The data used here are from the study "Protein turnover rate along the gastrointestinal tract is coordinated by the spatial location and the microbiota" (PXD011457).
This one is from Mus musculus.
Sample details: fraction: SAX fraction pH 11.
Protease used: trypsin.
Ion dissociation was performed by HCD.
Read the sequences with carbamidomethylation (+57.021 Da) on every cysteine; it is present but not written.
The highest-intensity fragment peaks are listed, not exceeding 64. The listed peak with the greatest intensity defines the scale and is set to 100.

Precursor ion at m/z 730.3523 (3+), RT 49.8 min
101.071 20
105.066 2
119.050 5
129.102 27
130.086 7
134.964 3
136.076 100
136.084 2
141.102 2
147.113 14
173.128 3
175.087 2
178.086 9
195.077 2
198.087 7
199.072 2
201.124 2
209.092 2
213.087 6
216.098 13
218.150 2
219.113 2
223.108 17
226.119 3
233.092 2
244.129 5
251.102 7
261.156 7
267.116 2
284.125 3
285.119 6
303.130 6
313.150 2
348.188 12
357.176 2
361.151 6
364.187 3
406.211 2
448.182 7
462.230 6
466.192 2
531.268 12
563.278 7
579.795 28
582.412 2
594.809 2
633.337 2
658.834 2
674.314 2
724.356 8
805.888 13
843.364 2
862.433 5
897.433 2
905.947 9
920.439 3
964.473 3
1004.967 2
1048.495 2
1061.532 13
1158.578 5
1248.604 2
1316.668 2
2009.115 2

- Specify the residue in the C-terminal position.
  Lysine, symbol K.

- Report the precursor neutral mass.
  2188.035 Da = 3 × (m/z − 1.00728).

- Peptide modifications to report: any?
  No.

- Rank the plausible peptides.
  YSQSIYMQNRNIQTNSNK
Estimated probability: 0.99
Also possible: none found

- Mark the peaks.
  147.113 y1; 261.156 y2; 348.188 y3; 462.230 y4; 563.278 y5; 594.809 y10++; 1316.668 y11; 658.834 y11++; 724.356 y12++; 805.888 y13++; 862.433 y14++; 905.947 y15++; 251.102 b2; 466.192 b4; 129.102 y1-H2O; 130.086 y1-NH3; 244.129 y2-NH3; 674.314 y6-NH3; 897.433 y15-NH3++; 233.092 b2-H2O; 361.151 b3-H2O; 448.182 b4-H2O; 223.108 a2; 173.128 int. SI-CO; 198.087 int. SQ-H2O; 201.124 int. SI; 216.098 int. SQ; 285.119 int. SQS-H2O; 303.130 int. SQS; 364.187 int. SIY; 101.071 Q immonium; 136.076 Y immonium

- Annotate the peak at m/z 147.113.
  The identity of the m/z 147.113 peak is y1: the last residue (K), charge 1+.

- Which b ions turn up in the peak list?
  b2 and b4.